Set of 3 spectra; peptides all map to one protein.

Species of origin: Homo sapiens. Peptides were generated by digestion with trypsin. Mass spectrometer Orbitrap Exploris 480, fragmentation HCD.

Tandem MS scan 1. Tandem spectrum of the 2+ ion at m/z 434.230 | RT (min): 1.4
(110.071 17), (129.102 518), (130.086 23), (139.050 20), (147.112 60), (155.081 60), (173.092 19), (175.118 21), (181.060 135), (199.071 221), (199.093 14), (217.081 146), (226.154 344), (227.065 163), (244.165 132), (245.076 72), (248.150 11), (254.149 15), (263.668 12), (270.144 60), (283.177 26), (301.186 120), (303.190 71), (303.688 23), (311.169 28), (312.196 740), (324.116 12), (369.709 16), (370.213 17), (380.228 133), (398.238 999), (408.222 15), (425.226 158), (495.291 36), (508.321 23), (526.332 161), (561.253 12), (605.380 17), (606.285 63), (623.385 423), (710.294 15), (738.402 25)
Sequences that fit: {"EDPKPGPK": "99%"}
Assigned peaks:
(110.071 17) = unknown, (129.102 518) = y_1-H2O, (130.086 23) = y_1-NH3, (139.050 20) = unknown, (147.112 60) = y_1, (155.081 60) = internal PG, (173.092 19) = unknown, (175.118 21) = unknown, (181.060 135) = unknown, (199.071 221) = unknown, (199.093 14) = unknown, (217.081 146) = a_2, (226.154 344) = y_2-H2O, (227.065 163) = b_2-H2O, (244.165 132) = y_2, (245.076 72) = b_2, (248.150 11) = unknown, (254.149 15) = unknown, (263.668 12) = y_5++, (270.144 60) = unknown, (283.177 26) = y_3-H2O, (301.186 120) = y_3, (303.190 71) = unknown, (303.688 23) = unknown, (311.169 28) = unknown, (312.196 740) = y_6++, (324.116 12) = b_3-H2O, (369.709 16) = y_7++, (370.213 17) = unknown, (380.228 133) = y_4-H2O, (398.238 999) = y_4, (408.222 15) = unknown, (425.226 158) = prec-H2O++, (495.291 36) = unknown, (508.321 23) = unknown, (526.332 161) = y_5, (561.253 12) = unknown, (605.380 17) = unknown, (606.285 63) = b_6-H2O, (623.385 423) = y_6, (710.294 15) = unknown, (738.402 25) = unknown

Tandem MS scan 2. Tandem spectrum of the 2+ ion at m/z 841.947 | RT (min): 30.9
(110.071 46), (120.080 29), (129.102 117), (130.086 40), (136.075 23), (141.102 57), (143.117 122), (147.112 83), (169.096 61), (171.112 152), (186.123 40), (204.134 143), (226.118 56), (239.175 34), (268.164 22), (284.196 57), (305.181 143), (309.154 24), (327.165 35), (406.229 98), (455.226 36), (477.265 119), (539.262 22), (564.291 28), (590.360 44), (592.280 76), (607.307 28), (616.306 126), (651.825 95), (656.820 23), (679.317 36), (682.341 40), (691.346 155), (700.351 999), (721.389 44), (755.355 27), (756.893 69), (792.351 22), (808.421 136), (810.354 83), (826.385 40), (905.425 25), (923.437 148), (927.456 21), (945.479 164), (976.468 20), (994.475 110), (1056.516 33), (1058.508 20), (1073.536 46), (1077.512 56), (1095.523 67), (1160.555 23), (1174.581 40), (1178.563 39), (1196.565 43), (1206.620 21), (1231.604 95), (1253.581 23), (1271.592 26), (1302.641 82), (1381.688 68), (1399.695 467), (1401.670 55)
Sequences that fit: {"GLIPAGTQHSMIATTGK": "99%"}
Assigned peaks:
(110.071 46) = imm. H, (120.080 29) = unknown, (129.102 117) = y_1-H2O, (130.086 40) = y_1-NH3, (136.075 23) = unknown, (141.102 57) = internal PA-CO, (143.117 122) = a_2, (147.112 83) = y_1, (169.096 61) = internal PA, (171.112 152) = b_2, (186.123 40) = y_2-H2O, (204.134 143) = y_2, (226.118 56) = internal PAG, (239.175 34) = unknown, (268.164 22) = unknown, (284.196 57) = b_3, (305.181 143) = y_3, (309.154 24) = unknown, (327.165 35) = internal PAGT, (406.229 98) = y_4, (455.226 36) = internal PAGTQ, (477.265 119) = y_5, (539.262 22) = unknown, (564.291 28) = unknown, (590.360 44) = unknown, (592.280 76) = internal PAGTQH, (607.307 28) = y_12-H2O++, (616.306 126) = y_12++, (651.825 95) = y_13++, (656.820 23) = unknown, (679.317 36) = unknown, (682.341 40) = unknown, (691.346 155) = y_14-H2O++, (700.351 999) = y_14++, (721.389 44) = y_7, (755.355 27) = unknown, (756.893 69) = y_15++, (792.351 22) = unknown, (808.421 136) = y_8, (810.354 83) = unknown, (826.385 40) = unknown, (905.425 25) = unknown, (923.437 148) = unknown, (927.456 21) = unknown, (945.479 164) = y_9, (976.468 20) = unknown, (994.475 110) = unknown, (1056.516 33) = y_10-NH3, (1058.508 20) = unknown, (1073.536 46) = y_10, (1077.512 56) = unknown, (1095.523 67) = unknown, (1160.555 23) = unknown, (1174.581 40) = y_11, (1178.563 39) = unknown, (1196.565 43) = unknown, (1206.620 21) = b_12, (1231.604 95) = y_12, (1253.581 23) = unknown, (1271.592 26) = unknown, (1302.641 82) = y_13, (1381.688 68) = y_14-H2O, (1399.695 467) = y_14, (1401.670 55) = unknown

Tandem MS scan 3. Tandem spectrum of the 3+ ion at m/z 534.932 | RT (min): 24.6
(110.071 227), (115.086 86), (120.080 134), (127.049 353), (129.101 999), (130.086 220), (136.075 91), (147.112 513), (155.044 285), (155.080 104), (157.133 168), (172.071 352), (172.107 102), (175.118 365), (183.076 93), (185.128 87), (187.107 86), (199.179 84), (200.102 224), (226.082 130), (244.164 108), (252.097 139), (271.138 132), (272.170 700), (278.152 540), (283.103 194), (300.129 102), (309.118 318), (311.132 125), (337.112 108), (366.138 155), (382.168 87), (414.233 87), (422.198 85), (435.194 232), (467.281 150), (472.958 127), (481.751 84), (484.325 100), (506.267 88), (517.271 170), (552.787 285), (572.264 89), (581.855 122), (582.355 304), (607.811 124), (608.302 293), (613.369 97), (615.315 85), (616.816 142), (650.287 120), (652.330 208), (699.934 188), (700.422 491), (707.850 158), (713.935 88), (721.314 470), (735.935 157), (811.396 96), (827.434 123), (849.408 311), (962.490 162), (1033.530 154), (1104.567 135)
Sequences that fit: {"GNQAQAALKAEQDMK": "99%"}
Assigned peaks:
(110.071 227) = unknown, (115.086 86) = unknown, (120.080 134) = unknown, (127.049 353) = unknown, (129.101 999) = y_1-H2O, (130.086 220) = y_1-NH3, (136.075 91) = unknown, (147.112 513) = y_1, (155.044 285) = b_2-NH3, (155.080 104) = unknown, (157.133 168) = unknown, (172.071 352) = b_2, (172.107 102) = unknown, (175.118 365) = unknown, (183.076 93) = unknown, (185.128 87) = unknown, (187.107 86) = unknown, (199.179 84) = unknown, (200.102 224) = unknown, (226.082 130) = unknown, (244.164 108) = unknown, (252.097 139) = unknown, (271.138 132) = internal AQA, (272.170 700) = unknown, (278.152 540) = y_2, (283.103 194) = b_3-NH3, (300.129 102) = b_3, (309.118 318) = unknown, (311.132 125) = unknown, (337.112 108) = unknown, (366.138 155) = unknown, (382.168 87) = unknown, (414.233 87) = unknown, (422.198 85) = unknown, (435.194 232) = unknown, (467.281 150) = unknown, (472.958 127) = unknown, (481.751 84) = y_8++, (484.325 100) = unknown, (506.267 88) = unknown, (517.271 170) = y_9++, (552.787 285) = y_10++, (572.264 89) = unknown, (581.855 122) = unknown, (582.355 304) = unknown, (607.811 124) = y_11-H2O++, (608.302 293) = y_11-NH3++, (613.369 97) = unknown, (615.315 85) = unknown, (616.816 142) = y_11++, (650.287 120) = unknown, (652.330 208) = y_12++, (699.934 188) = unknown, (700.422 491) = unknown, (707.850 158) = y_13-NH3++, (713.935 88) = unknown, (721.314 470) = y_6, (735.935 157) = unknown, (811.396 96) = unknown, (827.434 123) = unknown, (849.408 311) = y_7, (962.490 162) = y_8, (1033.530 154) = y_9, (1104.567 135) = y_10

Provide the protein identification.
Protein PRRC2C (PRRC2C, Q9Y520).